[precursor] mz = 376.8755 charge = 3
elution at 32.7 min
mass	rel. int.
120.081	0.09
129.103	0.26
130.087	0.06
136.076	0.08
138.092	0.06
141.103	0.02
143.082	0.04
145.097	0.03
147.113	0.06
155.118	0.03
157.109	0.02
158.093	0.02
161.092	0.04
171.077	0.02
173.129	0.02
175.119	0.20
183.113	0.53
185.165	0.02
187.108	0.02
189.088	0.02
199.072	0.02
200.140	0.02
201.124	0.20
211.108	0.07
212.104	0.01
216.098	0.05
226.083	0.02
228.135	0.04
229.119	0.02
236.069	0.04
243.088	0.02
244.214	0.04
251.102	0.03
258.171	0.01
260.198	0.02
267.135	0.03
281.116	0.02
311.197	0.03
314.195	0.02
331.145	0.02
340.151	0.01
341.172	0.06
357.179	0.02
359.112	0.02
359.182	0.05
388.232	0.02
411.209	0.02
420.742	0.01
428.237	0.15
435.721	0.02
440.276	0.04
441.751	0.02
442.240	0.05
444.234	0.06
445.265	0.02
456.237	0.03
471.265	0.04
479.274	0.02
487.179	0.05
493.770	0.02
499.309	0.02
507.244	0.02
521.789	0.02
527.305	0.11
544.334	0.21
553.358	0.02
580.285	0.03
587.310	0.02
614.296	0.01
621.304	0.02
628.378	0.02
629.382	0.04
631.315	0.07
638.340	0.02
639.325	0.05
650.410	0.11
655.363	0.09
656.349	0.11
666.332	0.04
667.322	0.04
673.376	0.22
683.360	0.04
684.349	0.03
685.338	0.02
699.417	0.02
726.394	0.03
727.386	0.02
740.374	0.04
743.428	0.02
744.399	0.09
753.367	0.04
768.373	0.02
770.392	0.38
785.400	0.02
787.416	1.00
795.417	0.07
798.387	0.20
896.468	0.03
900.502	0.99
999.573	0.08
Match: EVLNEVNRR, probability 99%
PTMs: none; Chemical formula: C46H81N17O16; Calculated monoisotopic mass: 1127.6047 Da; Intensity explained: 58%; Bond coverage: 8 of 8; Protein's organism: Homo sapiens
Peak identities: 157.109 (y(1)-H2O), 158.093 (y(1)-NH3), 175.119 (y(1)), 200.140 (int. LN-CO), 201.124 (a(2)), 211.108 (b(2)-H2O), 228.135 (int. LN), 229.119 (b(2)), 314.195 (y(2)-NH3), 357.179 (int. LNE), 428.237 (y(3)-NH3), 441.751 (y(7)-H2O^2), 442.240 (y(7)-NH3^2), 445.265 (y(3)), 527.305 (y(4)-NH3), 544.334 (y(4)), 655.363 (y(5)-H2O), 656.349 (y(5)-NH3), 667.322 (b(6)-NH3), 673.376 (y(5)), 684.349 (b(6)), 770.392 (y(6)-NH3), 787.416 (y(6)), 798.387 (b(7)), 900.502 (y(7)), 999.573 (y(8))

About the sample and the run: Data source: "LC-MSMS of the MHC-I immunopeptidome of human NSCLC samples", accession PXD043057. Organism: Homo sapiens. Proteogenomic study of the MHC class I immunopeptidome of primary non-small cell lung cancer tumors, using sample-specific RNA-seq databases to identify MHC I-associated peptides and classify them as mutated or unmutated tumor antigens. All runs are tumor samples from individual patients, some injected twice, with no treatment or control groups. Sample conditions: material: lung tumor tissue; clinical group: non-small cell lung carcinoma; extract: MHC class I immunoprecipitation (W6/32), eluted peptides. Digestion protocol: none (no protease). The data come from orbitrap.